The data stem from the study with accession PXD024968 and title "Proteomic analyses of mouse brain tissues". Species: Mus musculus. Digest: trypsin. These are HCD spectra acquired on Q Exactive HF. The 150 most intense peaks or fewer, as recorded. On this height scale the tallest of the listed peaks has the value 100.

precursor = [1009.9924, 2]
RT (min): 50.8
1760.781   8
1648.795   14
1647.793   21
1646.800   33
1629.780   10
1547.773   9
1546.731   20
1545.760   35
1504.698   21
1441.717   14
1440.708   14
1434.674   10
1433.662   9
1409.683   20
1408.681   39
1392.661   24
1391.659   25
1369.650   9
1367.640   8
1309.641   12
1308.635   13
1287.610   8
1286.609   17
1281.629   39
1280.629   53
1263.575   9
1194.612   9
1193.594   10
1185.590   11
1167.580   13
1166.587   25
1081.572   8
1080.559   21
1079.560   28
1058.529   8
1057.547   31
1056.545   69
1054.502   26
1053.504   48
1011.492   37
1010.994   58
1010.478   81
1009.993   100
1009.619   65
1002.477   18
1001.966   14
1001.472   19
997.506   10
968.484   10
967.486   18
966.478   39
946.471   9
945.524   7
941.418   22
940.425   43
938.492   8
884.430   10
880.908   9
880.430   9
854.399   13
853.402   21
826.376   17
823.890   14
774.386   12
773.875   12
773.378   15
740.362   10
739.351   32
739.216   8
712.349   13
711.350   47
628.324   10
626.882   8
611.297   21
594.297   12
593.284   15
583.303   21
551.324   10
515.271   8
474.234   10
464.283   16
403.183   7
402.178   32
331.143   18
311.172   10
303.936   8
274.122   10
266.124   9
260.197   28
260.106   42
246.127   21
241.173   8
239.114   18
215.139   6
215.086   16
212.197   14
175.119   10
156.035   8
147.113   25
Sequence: GAMITHQNIINDC[+57.0215]SGFIK
Posterior probability: 0.99
Lower-ranked matches: none
Mass error: -0.6 ppm
Intensity explained: 59%
Bonds covered: 14 of 17
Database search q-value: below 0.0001
Taxon: Mus musculus
Fragment annotation:
- y1, 147.113
- y2, 260.197
- y4, 464.283
- y5, 551.324
- y6, 711.350
- y7, 826.376
- y8, 940.425
- y9, 1053.504
- y10, 1166.587
- y11, 1280.629
- y12, 1408.681
- y13, 1545.760
- y13^2+, 773.378
- y14, 1646.800
- y14^2+, 823.890
- y15^2+, 880.430
- b3, 260.106
- b5, 474.234
- b6, 611.297
- b7, 739.351
- b8, 853.402
- b9, 966.478
- b10, 1079.560
- b11, 1193.594
- b12, 1308.635
- y12-17, 1391.659
- y14-17, 1629.780
- b6-18, 593.284
- a6, 583.303
- a9, 938.492
- prec-17^2+, 1001.472
- prec^2+, 1009.993
- internal-IT, 215.139
- internal-TH, 239.114
- internal-HQ, 266.124
- y6 iso1, 712.349
- y13^2+ iso1, 773.875
- b8 iso1, 854.399
- b9 iso1, 967.486
- b9 iso2, 968.484
- prec-17^2+ iso1, 1001.966
- prec-17^2+ iso2, 1002.477
- y9 iso1, 1054.502
- b10 iso1, 1080.559
- y10 iso1, 1167.580
- y11 iso1, 1281.629
- b12 iso1, 1309.641
- y12-17 iso1, 1392.661
- y12 iso1, 1409.683
- y14 iso1, 1647.793
- y14 iso2, 1648.795